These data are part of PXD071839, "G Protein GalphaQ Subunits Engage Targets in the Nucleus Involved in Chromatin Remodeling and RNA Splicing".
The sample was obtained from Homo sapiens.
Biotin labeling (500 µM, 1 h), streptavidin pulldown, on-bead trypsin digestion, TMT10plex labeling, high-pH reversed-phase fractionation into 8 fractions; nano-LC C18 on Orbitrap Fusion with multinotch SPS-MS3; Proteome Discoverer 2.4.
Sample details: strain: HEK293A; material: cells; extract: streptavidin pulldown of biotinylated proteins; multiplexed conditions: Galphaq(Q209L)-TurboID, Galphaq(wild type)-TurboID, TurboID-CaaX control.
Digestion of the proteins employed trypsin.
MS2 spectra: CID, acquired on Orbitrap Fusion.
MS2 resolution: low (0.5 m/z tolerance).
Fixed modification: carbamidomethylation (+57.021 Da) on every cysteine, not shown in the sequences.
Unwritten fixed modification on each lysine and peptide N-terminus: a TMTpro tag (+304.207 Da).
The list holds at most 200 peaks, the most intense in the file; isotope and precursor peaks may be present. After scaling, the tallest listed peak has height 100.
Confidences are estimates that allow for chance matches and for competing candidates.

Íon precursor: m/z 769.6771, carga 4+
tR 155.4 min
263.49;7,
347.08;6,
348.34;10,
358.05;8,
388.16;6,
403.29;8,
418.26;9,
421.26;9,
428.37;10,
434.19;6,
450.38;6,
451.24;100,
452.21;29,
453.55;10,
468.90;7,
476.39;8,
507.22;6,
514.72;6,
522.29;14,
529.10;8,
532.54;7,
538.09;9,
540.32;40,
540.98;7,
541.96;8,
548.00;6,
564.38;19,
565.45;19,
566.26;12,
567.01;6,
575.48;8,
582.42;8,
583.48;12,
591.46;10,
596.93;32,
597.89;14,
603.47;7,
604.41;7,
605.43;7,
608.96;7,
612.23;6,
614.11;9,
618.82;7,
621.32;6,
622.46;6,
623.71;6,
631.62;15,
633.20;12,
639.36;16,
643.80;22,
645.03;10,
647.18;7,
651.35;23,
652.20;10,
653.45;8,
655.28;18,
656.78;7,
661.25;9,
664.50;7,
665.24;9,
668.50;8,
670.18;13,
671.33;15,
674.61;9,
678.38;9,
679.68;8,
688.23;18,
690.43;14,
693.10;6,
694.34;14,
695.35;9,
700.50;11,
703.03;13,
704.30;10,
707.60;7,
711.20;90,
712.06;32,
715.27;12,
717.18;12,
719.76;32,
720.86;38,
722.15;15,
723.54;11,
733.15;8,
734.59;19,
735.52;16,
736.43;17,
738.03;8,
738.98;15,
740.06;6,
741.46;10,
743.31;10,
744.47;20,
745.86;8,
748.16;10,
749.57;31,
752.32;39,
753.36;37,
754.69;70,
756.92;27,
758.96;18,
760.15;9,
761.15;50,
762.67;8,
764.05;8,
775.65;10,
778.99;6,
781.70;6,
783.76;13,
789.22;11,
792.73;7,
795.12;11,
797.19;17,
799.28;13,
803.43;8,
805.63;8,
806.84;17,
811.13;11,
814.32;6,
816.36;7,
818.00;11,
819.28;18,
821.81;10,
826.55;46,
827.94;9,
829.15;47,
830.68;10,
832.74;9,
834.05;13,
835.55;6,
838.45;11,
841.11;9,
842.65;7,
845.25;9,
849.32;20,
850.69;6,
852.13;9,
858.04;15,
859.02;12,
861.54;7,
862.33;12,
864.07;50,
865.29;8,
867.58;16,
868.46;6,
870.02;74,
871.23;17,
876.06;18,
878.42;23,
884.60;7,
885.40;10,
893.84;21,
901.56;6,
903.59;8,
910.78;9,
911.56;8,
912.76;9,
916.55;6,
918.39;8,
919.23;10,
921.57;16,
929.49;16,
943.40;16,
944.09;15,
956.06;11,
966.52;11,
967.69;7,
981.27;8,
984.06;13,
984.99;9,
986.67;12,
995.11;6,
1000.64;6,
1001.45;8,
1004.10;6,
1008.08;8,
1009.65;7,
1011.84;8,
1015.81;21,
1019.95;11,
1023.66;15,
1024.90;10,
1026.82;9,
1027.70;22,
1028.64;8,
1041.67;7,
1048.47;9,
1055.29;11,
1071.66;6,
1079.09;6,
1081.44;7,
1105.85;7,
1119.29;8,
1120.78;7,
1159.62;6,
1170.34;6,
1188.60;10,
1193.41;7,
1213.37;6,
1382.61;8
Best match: LGSAADFLLDISETDLSSLTASIK
Estimated confidence: 99%
Other contenders: none
Calculated monoisotopic mass: 3074.6884 Da
Explained intensity: 13%
Protein match: Filamin-B (FLNB, O75369)
Position in protein: 1920-1943
Observed mass: 3074.679 Da
Order not shown by the fragments: G2-F7, D10-S12, E13-S17, S18-A21
What each peak is:
418.26 b1
451.24 y1
452.21 y1 isotope
540.32 b8++
564.38 y2
596.93 b9++
651.35 y3
652.20 y3 isotope
754.69 b12++
966.52 b7
967.69 b7 isotope
1023.66 y7